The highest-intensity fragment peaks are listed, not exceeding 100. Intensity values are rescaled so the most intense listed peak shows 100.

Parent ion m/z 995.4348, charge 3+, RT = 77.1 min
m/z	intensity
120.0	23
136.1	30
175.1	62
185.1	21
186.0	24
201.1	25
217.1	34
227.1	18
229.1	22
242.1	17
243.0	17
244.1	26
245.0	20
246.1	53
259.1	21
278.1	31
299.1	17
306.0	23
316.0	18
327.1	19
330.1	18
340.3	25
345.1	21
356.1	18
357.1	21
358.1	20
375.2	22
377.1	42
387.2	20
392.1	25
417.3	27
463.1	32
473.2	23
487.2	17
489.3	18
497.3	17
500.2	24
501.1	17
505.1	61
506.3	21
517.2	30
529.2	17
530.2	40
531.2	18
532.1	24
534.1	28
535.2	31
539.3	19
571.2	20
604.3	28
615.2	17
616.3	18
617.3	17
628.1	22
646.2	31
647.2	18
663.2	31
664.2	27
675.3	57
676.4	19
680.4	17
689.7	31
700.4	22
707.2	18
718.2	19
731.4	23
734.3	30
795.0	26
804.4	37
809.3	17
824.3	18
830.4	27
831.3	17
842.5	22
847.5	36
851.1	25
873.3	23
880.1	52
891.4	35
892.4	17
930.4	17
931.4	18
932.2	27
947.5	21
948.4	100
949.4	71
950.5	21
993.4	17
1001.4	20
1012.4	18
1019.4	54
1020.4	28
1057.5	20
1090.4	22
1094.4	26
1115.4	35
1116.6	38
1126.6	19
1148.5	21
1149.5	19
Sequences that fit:
#1 NYNAAEALDQMEEDLEEAGSEAVQAMR [0.99]
Molecular formula: C121H190N34O50S2
Calculated mass: 2983.2811 Da
Precursor error: +0.5 ppm
Share of listed intensity explained: 42%
Backbone bonds with an ion: 19 of 26
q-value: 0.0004
Taxon: Saccharomyces cerevisiae
Neutral mass: 2983.283 Da
Residues whose order the peaks leave open: N1-Y2, M11-E16, A25-M26
What each peak is:
y9 948.4
y9 M+1 949.4
y1 175.1
y4 505.1
y6 675.3
y10 1019.4
y3 377.1
y7 804.4
b8 847.5
y8 891.4
b4 463.1
b6-NH3 646.2
b2 278.1
b6 663.2
b5-NH3 517.2
b7 734.3
imm. Y 136.1
b5 534.1
y5 604.3
y10 M+1 1020.4
b8-NH3 830.4
b3 392.1
b10 1090.4
y4 M+1 506.3
y11 1148.5
y11 M+1 1149.5
y6 M+1 676.4
y18²⁺ 1012.4
y9-NH3 931.4
y8 M+1 892.4
b8-NH3 M+1 831.3
y4-H2O 487.2
y9-H2O 930.4

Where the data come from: Sample from Saccharomyces cerevisiae. Recorded for this sample: material: chromatin fraction. Proteins were digested with trypsin. How were the spectra acquired? On Orbitrap Fusion, using HCD. Low-resolution MS/MS; allow 0.5 m/z on fragment masses.